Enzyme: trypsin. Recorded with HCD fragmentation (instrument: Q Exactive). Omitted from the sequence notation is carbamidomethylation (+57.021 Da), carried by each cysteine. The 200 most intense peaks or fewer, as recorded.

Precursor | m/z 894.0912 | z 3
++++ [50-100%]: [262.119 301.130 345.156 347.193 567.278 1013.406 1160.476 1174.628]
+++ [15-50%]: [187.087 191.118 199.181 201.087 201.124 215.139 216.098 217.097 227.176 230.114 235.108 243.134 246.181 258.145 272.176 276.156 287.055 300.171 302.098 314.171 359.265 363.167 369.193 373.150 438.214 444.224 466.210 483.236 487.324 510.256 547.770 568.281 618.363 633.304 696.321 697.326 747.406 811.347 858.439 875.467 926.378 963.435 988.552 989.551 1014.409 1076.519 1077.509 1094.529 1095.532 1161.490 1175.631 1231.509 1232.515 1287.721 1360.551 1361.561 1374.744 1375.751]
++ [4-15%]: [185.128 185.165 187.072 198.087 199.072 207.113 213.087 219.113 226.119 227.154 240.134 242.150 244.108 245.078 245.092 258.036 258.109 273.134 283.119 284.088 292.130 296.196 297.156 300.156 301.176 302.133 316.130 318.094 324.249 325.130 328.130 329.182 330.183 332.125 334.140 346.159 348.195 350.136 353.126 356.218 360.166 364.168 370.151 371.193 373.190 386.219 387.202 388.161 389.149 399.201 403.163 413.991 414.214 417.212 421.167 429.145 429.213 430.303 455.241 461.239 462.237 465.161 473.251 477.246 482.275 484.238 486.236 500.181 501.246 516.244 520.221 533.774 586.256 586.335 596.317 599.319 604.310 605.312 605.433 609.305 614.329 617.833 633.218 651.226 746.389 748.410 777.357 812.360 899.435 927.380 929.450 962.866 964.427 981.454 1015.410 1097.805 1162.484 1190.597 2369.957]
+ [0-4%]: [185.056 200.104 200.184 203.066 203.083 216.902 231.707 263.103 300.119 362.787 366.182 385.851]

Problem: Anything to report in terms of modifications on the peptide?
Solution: Nope.

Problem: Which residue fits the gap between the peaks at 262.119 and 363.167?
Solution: The two peaks differ by 101.048; this matches threonine (T), residue mass 101.048.

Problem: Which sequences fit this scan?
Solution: FNTVFGEWILIEAFSDDEGYAEK
Conf.: 0.99

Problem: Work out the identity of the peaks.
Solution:
276.156 → y2
347.193 → y3
510.256 → y4
567.278 → y5
696.321 → y6
811.347 → y7
926.378 → y8
1013.406 → y9
1160.476 → y10
1231.509 → y11
1360.551 → y12
262.119 → b2
363.167 → b3
462.237 → b4
609.305 → b5
981.454 → b8
1094.529 → b9
258.145 → y2-H2O
329.182 → y3-H2O
244.108 → b2-H2O
245.092 → b2-NH3
345.156 → b3-H2O
444.224 → b4-H2O
777.357 → b7-H2O
963.435 → b8-H2O
1076.519 → b9-H2O
1077.509 → b9-NH3
1190.597 → b10-NH3
284.088 → internal DEG-H2O
292.130 → internal GYA
302.098 → internal DEG
314.171 → internal IEA
316.130 → internal FGE-H2O
318.094 → internal SDD
330.183 → internal TVF-H2O
332.125 → internal FSD-H2O
334.140 → internal FGE
348.195 → internal TVF
350.136 → internal FSD
356.218 → internal LIE
373.150 → internal GEW
429.213 → internal EWI
461.239 → internal IEAF
465.161 → internal FSDD
486.236 → internal GEWI
520.221 → internal FGEW
346.159 → b3-H2O isotope
364.168 → b3 isotope
568.281 → y5 isotope
697.326 → y6 isotope
927.380 → y8 isotope
1014.409 → y9 isotope
1015.410 → y9 2nd isotope
1232.515 → y11 isotope
1361.561 → y12 isotope

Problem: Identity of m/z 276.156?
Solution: m/z 276.156 represents y2, namely the last 2 residues (EK), charge 1+.

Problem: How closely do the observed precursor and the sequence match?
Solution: With a calculated m/z of 894.0866, the error comes to +5.1 ppm.

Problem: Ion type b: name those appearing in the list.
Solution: b2, b3, b4, b5, b8 and b9.